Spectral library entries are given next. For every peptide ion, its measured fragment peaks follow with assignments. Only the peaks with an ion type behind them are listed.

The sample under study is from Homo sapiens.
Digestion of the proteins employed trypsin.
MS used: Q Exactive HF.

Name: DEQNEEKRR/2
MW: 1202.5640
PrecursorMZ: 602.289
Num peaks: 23
101.071 11 Q immonium
112.087 11 R-NH3 immonium
175.119 49 y1
217.082 19 a2
245.077 10 b2
359.201 3 y5²⁺
373.140 3 b3
416.225 12 y6²⁺
442.289 5 y3-NH3
459.318 6 y3
471.249 5 y7-H2O²⁺
471.743 11 y7-NH3²⁺
480.254 31 y7²⁺
535.772 14 y8-H2O²⁺
536.266 16 y8-NH3²⁺
544.776 100 y8²⁺
571.330 3 y4-NH3
588.363 3 y4
593.280 20 precursor-H2O²⁺
593.778 71 precursor-NH3²⁺
616.216 4 b5
814.406 6 y6-NH3
1029.455 5 b8
Conf.: near certain, 99%

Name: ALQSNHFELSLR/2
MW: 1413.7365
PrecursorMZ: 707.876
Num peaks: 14
101.071 48 Q immonium
110.071 48 H immonium
157.133 34 a2
175.119 43 y1
185.129 27 b2
375.233 33 y3
551.796 19 y9²⁺
606.816 27 y10-H2O²⁺
607.299 38 y10-NH3²⁺
699.365 28 precursor-NH3²⁺
764.426 43 y6
901.489 24 y7
1102.554 100 y9
1230.606 26 y10
Conf.: near certain, 99%